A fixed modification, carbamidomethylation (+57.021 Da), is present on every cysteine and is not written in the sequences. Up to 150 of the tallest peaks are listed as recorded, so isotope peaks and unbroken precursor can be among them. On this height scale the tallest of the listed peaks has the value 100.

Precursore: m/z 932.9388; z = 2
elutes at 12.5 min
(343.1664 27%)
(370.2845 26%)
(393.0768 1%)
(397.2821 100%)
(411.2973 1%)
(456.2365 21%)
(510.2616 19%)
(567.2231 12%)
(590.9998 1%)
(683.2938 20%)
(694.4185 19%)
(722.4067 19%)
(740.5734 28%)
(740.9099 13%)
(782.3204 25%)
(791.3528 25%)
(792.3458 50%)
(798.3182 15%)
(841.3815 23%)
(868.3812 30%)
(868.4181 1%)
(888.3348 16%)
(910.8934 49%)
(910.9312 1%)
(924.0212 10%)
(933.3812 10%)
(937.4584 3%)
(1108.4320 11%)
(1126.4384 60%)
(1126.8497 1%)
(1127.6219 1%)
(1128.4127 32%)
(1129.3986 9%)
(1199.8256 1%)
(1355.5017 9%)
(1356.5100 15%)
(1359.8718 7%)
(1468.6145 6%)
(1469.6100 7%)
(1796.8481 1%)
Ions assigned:
y5+	683.2938
y6+ +D	798.3182
y9+ +PCA	1126.4384
y11+ +DN	1355.5017
y12+ +L	1468.6145
y13++ +L	791.3528
b4+	397.2821
y9-H2O+	1108.4320
y13-H2O++	782.3204
b7-NH3+	722.4067
y11+ isotope	1356.5100
y12+ isotope	1469.6100
Best hit: ALVLLDNPCADETDYR
Confidence: 90%
Lower-ranked matches: none in contention
Modified residues: only the fixed ones; Monoisotopic mass: 1863.8673 Da; From protein: Leucine-rich repeat-containing protein 23 (Lrrc23, O35125); Position in protein: 271-286; Taxon: Mus musculus; Residues the ladder does not order: A1-V3, D6-N7, P8-A10, E12-R16

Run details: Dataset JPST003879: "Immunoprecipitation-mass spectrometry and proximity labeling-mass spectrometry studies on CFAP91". This one is from Mus musculus. Sample conditions: method: nanoLC-MS/MS, timsTOF Pro. The digest was prepared with trypsin.